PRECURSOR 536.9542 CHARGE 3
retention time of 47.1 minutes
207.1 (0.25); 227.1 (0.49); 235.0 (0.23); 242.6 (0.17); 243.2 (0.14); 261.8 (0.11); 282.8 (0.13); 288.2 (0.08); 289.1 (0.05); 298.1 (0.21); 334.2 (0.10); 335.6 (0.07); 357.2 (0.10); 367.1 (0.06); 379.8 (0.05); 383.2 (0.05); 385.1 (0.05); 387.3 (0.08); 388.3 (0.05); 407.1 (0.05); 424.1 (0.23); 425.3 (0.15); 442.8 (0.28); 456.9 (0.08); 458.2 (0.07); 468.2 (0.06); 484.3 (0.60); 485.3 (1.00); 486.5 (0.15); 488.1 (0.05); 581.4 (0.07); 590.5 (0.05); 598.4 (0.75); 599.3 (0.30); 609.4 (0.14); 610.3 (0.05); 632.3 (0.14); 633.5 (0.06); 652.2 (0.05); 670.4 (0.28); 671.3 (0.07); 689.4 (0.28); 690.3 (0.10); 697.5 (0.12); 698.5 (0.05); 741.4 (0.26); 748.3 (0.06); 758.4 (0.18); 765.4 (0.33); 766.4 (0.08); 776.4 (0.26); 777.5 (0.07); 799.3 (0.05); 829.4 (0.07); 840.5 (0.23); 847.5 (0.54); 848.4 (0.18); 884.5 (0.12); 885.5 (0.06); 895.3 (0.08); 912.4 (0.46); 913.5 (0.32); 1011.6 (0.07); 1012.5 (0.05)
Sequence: LSSHPENFVNPVIR - 0.99
Backbone bonds with an ion: 6 of 13
Observed mass: 1607.841 Da
Order taken from the database: L1-P5, E6-N7, V12-R14
Ions assigned:
ion	m/z
y4++	242.6
b5++	261.8
y2 or b3	288.2
b7++	383.2
y3	387.3
b4-H2O	407.1
b8++	456.9
y4	484.3
y5-NH3	581.4
y5	598.4
y5 M+1	599.3
y6	697.5
y6 M+1	698.5
b7	765.4
b7 M+1	766.4
b8	912.4
b8 M+1	913.5
b9	1011.6
b9 M+1	1012.5

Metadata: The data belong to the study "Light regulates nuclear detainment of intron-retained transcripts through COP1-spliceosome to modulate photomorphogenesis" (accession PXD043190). The sample under study is from Arabidopsis thaliana. The sample: genotype: DCS6 overexpression (YFP tag); treatment: immunoprecipitation bait DCS6 (YFP tag). Cleaved with trypsin. Setup: Orbitrap Fusion, HCD. Expect fragment mass errors of up to 0.5 m/z.